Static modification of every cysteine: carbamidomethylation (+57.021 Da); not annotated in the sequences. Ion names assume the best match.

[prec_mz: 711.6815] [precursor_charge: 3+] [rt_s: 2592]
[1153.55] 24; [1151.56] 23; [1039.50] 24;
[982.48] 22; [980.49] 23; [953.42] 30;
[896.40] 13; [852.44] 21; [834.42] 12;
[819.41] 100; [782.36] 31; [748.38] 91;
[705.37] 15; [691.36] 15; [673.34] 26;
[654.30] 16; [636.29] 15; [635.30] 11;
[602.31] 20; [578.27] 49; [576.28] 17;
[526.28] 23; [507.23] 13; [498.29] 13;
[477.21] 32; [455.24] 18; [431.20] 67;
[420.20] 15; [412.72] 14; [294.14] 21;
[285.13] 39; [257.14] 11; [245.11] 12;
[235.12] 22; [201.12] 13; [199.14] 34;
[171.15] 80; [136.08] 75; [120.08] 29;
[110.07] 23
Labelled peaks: H immonium at 110.07 | F immonium at 120.08 | Y immonium at 136.08 | a2 at 171.15 | b2 at 199.14 | int PH at 235.12 | int FH-CO at 257.14 | int FH at 285.13 | y2 at 294.14 | int PHGQ at 420.20 | y3 at 431.20 | int GIFH at 455.24 | int PHGQS at 507.23 | b11++ at 576.28 | y4 at 578.27 | int PHGQSF at 654.30 | y5 at 691.36 | b7 at 705.37 | y6 at 748.38 | y7 at 819.41 | b8-H2O at 834.42 | b8 at 852.44 | b9 at 980.49 | y8 at 982.48 | y9 at 1039.50 | b11 at 1151.56 | y10 at 1153.55
Candidates:
  VVPHGQSFQNGYAGIFHFQ: confident, 99%
Molecular formula: C100H137N27O26
Explained intensity: 78%

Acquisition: The sample: run type: standard. Fragmentation by HCD. The sample consists of synthetic peptides.